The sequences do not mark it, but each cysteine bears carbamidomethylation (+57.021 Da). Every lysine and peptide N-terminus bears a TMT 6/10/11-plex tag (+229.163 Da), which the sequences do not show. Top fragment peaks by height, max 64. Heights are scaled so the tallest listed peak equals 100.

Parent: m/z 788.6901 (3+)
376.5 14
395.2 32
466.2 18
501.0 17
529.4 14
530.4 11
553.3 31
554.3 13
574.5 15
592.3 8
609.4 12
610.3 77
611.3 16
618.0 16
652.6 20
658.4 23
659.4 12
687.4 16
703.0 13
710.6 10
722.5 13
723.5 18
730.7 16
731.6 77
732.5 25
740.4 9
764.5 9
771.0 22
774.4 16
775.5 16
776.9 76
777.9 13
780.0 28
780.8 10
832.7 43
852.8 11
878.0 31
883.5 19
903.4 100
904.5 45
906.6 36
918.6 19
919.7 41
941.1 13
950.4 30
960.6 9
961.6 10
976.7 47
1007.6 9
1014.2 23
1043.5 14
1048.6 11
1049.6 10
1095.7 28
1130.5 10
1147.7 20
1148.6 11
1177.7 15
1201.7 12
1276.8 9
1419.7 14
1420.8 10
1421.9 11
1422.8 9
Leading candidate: CPSLSEPFSSCCIGSAGYR (prob. 0.99)
Mods: only the fixed ones
Calculated mass: 2363.0547 Da
Mass error: -2.6 ppm
Share of listed intensity explained: 56%
From protein: Neurobeachin-like protein 2 (NBEAL2, Q6ZNJ1)
Location: 712-730
Observed mass: 2363.048 Da
Stretches of unproven order: C1-L4, P7-F8
Ion assignments:
395.2  y(3)
466.2  y(4)
553.3  y(5)
554.3  y(5) isotope
574.5  b(3) or b(8)++
609.4  y(11)++
610.3  y(6)
611.3  y(6) isotope
618.0  b(9)++
652.6  b(10)-H2O++
687.4  b(4)
722.5  y(13)-H2O++
723.5  y(7)
731.6  y(13)++
774.4  b(5)
878.0  b(13)++
883.5  y(8)
903.4  b(6)
904.5  b(6) isotope
906.6  b(14)++
941.1  b(15)-H2O++
976.7  b(16)-H2O++
1014.2  b(17)++
1043.5  y(9)
1095.7  b(18)++
1130.5  y(10)
1147.7  b(8)
1148.6  b(8) isotope

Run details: Origin (species): Homo sapiens. Proteins were cut into peptides with trypsin. These are CID spectra acquired on Orbitrap Fusion Lumos. Fragments were measured at unit resolution, so match them within 0.5 m/z.